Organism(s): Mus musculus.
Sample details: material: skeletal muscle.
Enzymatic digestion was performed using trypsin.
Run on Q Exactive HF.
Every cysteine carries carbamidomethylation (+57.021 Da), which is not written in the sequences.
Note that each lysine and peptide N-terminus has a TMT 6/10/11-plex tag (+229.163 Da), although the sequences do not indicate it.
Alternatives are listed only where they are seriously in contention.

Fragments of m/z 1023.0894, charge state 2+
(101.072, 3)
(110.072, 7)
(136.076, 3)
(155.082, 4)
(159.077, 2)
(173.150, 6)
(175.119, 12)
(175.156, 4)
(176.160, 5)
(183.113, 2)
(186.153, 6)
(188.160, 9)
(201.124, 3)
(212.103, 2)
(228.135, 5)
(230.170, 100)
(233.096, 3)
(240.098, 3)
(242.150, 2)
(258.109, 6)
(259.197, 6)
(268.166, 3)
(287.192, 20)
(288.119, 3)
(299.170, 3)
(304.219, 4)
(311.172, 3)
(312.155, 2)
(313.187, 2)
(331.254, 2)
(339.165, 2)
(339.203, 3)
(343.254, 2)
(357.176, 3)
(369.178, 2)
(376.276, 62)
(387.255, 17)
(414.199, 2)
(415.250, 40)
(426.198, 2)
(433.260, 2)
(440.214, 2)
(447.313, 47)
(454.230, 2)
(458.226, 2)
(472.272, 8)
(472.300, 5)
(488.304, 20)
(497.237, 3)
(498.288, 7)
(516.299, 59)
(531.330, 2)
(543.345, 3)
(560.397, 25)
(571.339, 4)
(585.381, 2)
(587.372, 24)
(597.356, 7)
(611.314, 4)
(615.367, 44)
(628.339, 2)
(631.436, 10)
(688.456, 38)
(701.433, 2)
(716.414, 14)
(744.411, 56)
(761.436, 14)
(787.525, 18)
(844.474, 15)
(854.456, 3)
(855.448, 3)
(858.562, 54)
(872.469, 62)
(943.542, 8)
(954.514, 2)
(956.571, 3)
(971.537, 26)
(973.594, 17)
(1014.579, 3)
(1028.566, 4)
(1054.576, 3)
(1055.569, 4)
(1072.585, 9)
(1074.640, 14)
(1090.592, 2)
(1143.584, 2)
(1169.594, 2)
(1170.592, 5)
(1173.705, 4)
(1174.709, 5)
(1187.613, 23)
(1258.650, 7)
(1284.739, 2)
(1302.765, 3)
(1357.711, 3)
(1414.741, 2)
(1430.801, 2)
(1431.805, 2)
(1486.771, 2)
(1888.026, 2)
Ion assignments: imm(Q) = 101.07, internal TV-18 = 183.11, internal TV = 201.12, internal QV = 228.14, whole tag = 230.17, internal EQ-18 = 240.10, internal GAL = 242.15, internal EQ = 258.11, a1 = 259.20, b1 = 287.19, internal TN[Deamidated]A = 288.12, internal AVGA = 299.17, internal GALA = 313.19, internal VEQ-18 = 339.17, internal VEQ = 357.18, y1 = 376.28, a2 = 387.26, b2 = 415.25, y2 = 447.31, internal QTVE = 458.23, a3 = 488.30, b3-18 = 498.29, b3 = 516.30, y3 = 560.40, a4 = 587.37, b4-18 = 597.36, b4 = 615.37, y4 = 631.44, y5 = 688.46, a5 = 716.41, b5 = 744.41, y6 = 787.53, a6 = 844.47, b6-18 = 854.46, b6-17 = 855.45, y7 = 858.56, b6 = 872.47, a7 = 943.54, b7-17 = 954.51, y8-17 = 956.57, b7 = 971.54, y8 = 973.59, precursor-17^2+ = 1014.58, b8-18 = 1054.58, b8 = 1072.59, y9 = 1074.64, b9-18 = 1169.59, b9-17 = 1170.59, y10 = 1173.71, y10 iso1 = 1174.71, b9 = 1187.61, b10 = 1258.65, y11-17 = 1284.74, b11 = 1357.71, b12 = 1414.74, y12 = 1430.80, y12 iso1 = 1431.81
Call: GQTVEQVTN[Deamidated]AVGALAK, 99%
PTMs: deamidation on N9; Molecular formula: C83[13C]8H155N21[15N]2O29; Matched intensity: 85%; Protein: Myosin-2 (Myh2, G3UW82); Species: Mus musculus